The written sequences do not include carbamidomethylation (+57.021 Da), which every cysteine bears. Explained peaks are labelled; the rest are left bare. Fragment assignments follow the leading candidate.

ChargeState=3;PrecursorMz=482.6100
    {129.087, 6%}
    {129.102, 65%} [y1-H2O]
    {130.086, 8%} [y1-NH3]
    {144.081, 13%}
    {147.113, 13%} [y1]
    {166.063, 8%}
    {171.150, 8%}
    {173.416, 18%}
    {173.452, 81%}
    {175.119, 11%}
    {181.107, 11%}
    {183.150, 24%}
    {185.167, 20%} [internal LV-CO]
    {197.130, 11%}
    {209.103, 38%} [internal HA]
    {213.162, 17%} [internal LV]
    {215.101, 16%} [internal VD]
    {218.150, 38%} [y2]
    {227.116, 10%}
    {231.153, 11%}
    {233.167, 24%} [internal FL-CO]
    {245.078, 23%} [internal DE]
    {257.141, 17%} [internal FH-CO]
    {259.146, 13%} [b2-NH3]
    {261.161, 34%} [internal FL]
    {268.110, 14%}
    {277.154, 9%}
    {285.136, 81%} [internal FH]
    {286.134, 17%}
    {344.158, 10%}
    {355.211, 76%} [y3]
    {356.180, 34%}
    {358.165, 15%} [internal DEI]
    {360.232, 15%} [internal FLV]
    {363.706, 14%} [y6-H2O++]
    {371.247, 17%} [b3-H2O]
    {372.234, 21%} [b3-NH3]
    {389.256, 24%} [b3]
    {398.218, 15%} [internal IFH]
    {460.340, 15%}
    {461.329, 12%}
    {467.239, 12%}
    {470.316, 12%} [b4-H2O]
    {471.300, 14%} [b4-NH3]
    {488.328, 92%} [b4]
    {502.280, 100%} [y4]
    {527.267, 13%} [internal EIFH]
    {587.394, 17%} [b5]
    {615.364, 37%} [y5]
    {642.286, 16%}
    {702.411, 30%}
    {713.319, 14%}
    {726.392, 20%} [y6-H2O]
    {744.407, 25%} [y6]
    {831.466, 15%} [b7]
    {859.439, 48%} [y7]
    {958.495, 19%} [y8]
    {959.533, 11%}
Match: KFLVVDEIFHAK
Posterior probability: 0.99
Alternative assignments: none
Mods: none
Monoisotopic mass: 1444.8078 Da
Mass error: +0.2 ppm
Share of listed intensity explained: 71%
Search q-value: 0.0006
Source protein: Outer membrane autotransporter barrel domain protein (HMPREF0397_0489, D5RBA4)
Residues: 3612-3623
Taxon: Fusobacterium nucleatum
Neutral mass: 1444.808 Da
Order not shown by the fragments: K1-L3

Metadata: Biological source: Fusobacterium nucleatum subsp. nucleatum ATCC 23726. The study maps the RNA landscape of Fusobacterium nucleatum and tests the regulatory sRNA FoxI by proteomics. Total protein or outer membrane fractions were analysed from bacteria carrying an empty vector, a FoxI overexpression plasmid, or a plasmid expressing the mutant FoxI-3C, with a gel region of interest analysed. The sample: strain: ATCC 23726. For digestion, trypsin was used. MS instrument: Orbitrap Fusion | fragmentation: HCD.